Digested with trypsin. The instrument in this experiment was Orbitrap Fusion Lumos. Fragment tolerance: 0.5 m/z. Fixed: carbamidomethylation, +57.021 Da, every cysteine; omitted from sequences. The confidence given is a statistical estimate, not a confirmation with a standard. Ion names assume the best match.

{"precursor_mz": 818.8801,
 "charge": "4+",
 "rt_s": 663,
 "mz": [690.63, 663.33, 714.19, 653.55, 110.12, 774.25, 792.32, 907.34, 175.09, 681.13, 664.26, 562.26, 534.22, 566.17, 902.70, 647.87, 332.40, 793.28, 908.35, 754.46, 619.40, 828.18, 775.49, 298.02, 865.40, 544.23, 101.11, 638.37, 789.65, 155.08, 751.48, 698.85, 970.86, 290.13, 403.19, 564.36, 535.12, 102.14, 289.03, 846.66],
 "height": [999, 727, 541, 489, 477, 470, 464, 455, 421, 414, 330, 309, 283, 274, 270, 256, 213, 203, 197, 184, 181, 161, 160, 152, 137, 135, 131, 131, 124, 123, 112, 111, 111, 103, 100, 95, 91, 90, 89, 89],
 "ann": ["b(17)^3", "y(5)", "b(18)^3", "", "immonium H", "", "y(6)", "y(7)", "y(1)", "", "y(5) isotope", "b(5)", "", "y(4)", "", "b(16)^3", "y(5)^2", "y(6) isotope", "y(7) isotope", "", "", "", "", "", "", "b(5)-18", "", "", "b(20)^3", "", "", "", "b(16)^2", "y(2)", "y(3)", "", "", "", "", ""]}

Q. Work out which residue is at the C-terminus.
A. The residue is arginine (R).

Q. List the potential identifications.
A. [-17.0265]-QPESHPEETEEELREHQALLDEPYLDR
Confidence: confident, 99%